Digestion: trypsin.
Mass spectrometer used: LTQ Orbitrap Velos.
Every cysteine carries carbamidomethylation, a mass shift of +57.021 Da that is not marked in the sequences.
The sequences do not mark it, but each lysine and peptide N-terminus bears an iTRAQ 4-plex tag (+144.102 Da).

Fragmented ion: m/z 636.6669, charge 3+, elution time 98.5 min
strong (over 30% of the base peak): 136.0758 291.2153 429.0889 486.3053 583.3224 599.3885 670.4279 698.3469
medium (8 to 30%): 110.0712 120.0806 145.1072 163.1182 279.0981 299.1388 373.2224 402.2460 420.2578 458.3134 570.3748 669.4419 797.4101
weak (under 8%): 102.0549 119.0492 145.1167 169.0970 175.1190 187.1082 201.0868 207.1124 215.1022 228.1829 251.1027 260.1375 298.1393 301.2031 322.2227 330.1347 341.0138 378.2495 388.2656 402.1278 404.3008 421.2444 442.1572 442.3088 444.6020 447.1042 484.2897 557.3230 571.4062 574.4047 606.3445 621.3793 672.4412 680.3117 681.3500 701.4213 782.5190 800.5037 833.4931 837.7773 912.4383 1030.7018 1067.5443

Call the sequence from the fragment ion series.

Precursor m/z 636.6669 at 3+ works out to 1906.979 Da neutral mass.

Reading the y ions from the C-terminus, with water plus a proton (19.018) as the start:
y1 291.2153: +272.1975 = K(+144.10)
y2 420.2578: +129.0425 = E
y3 583.3224: +163.0646 = Y
y4 698.3469: +115.0245 = D
y5 797.4101: +99.0632 = V
y6 912.4383: +115.0282 = D
Delta mass, final y ion to intact peptide (MH+): 995.55 = residues left unassigned

b series from the N-terminal end, starting value H+ (1.007):
b1 260.1375: +259.1302 = D with the terminal +144.10
b2 373.2224: +113.0849 = L/I
b3 486.3053: +113.0829 = L/I
b4 599.3885: +113.0832 = L/I
b5 670.4279: +71.0394 = A
b6 833.4931: +163.0652 = Y

Joining the ladders at b 833.4931 and y 912.4383: 163.06 = Y

The peptide DLLIAYYDVDYEK is the match, with a theoretical mass of 1906.981 Da. These steps cannot tell L from I.

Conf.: almost certain
Annotation:
102.0549  immonium E
136.0758  immonium Y
187.1082  internal DV-CO
215.1022  internal DV
251.1027  internal YD-CO
260.1375  b1
279.0981  internal YD
291.2153  y1
373.2224  b2
402.2460  y2-H2O
420.2578  y2
458.3134  a3
486.3053  b3
583.3224  y3
599.3885  b4
670.4279  b5
698.3469  y4
797.4101  y5
833.4931  b6
912.4383  y6